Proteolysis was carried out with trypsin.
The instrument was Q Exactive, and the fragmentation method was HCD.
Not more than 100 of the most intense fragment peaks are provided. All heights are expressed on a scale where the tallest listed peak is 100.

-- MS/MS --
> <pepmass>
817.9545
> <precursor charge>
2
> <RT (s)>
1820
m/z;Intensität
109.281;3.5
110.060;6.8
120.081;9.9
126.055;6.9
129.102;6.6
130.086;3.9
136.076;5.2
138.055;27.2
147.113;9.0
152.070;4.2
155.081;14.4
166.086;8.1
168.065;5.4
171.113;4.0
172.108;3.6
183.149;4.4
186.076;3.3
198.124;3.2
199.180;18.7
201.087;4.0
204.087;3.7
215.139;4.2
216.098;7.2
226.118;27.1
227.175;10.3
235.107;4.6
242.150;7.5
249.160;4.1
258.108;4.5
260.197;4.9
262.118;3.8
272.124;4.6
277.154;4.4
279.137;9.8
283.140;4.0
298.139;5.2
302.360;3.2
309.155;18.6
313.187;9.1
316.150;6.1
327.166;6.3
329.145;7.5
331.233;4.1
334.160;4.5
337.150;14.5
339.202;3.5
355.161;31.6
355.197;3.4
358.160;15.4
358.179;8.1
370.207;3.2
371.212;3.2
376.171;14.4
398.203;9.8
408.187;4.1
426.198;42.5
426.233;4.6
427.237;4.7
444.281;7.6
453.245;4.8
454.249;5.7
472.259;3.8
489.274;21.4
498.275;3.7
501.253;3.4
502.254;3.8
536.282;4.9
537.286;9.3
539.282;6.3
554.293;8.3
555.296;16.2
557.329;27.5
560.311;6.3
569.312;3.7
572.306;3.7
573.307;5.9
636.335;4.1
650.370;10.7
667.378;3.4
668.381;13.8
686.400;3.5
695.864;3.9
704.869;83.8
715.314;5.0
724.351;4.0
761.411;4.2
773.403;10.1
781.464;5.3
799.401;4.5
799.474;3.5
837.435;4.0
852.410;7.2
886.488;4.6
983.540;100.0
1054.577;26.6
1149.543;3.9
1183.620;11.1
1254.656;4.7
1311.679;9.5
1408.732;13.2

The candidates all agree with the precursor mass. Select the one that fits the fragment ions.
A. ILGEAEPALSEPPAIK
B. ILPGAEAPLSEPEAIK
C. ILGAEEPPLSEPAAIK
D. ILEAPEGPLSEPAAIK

Chosen: B (ILPGAEAPLSEPEAIK). How many b and y ions does each candidate match? 7 for A, 15 for B, 7 for C and 7 for D.

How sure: very high
Matched peaks:
* 983.540 = y9
* 704.869 = y14²⁺
* 426.198 = internal-PGAEA
* 355.161 = internal-PGAE
* 557.329 = y5
* 226.118 = internal-PGA
* 1054.577 = y10
* 199.180 = a2
* 1408.732 = y14
* 1183.620 = y11
* 227.175 = b2
* 773.403 = y7
* 1311.679 = y13
* 147.113 = y1
* 329.145 = internal-GAEA
* 129.102 = y1-H2O
* 298.139 = internal-EAP
* 260.197 = y2
* 1254.656 = y12
* 886.488 = y8
* 272.124 = internal-AEA
* 258.108 = internal-GAE
* 761.411 = y15²⁺
* 331.233 = y3
* 695.864 = y14-H2O²⁺
* 130.086 = y1-NH3
* 339.202 = internal-LPGA